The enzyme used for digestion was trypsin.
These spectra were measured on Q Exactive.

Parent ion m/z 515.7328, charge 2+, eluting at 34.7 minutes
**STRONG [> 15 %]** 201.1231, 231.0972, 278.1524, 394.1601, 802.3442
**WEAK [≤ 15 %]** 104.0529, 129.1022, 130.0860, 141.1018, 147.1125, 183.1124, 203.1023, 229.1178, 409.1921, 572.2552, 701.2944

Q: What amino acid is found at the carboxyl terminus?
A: Residue: lysine (K).

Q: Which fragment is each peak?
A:
- y1, 147.1125
- y2, 278.1524
- y3, 409.1921
- y4, 572.2552
- y5, 701.2944
- y6, 802.3442
- b2, 229.1178
- y1-H2O, 129.1022
- y1-NH3, 130.0860
- a2, 201.1231
- int. TE-CO, 203.1023
- int. TE, 231.0972
- int. TEY, 394.1601
- Imm-M, 104.0529

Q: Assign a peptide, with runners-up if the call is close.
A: {"DLTEYMMK": "99%"}

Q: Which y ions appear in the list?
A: y1, y2, y3, y4, y5 and y6.

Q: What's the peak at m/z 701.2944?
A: At m/z 701.2944 the ion is y5, which denotes the last 5 residues (EYMMK), charge 1+.